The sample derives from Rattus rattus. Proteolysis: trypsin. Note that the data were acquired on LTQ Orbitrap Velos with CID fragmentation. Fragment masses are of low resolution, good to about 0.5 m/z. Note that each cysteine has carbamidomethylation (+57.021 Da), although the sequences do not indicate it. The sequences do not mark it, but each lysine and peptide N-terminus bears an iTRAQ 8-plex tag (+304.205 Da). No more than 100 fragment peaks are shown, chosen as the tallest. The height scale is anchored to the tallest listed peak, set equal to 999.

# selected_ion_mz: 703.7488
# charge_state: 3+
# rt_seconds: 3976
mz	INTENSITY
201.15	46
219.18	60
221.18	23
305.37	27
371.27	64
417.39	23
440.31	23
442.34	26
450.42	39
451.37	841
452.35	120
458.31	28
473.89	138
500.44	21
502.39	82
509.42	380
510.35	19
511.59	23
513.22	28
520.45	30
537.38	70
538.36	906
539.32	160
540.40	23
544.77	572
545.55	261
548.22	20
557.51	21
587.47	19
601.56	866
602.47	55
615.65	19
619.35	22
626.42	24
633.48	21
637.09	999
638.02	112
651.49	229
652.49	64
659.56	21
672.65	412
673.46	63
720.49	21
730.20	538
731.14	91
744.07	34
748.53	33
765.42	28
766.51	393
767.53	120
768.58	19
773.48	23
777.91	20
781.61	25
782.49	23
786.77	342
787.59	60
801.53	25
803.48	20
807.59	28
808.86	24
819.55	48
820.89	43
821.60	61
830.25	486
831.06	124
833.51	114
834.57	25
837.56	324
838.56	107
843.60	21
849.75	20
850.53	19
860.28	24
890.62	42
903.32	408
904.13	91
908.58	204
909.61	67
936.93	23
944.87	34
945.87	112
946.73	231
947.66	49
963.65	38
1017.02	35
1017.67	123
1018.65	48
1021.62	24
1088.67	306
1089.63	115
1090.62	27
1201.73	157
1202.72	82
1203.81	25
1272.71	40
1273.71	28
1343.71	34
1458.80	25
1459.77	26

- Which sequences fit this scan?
  ARVLLCPSAWSIK
Probability: 0.85
Alternative assignments: something unlisted (0.15)

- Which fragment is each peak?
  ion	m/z
y1	451.37
y1 iso1	452.35
b6²⁺	509.42
b8²⁺	601.56
y3-H2O	633.48
b9²⁺	637.09
y3	651.49
y3 iso1	652.49
b10²⁺	730.20
b11²⁺	773.48
y4-H2O	819.55
b12²⁺	830.25
y4	837.56
y4 iso1	838.56
y5-H2O	890.62
y5	908.58
y5 iso1	909.61
b6	1017.67
b6 iso1	1018.65
b8	1201.73
b8 iso1	1202.72
b9	1272.71
b9 iso1	1273.71
b10	1458.80
b10 iso1	1459.77

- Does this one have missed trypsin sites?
  The chain stayed uncut after R2, which makes 1.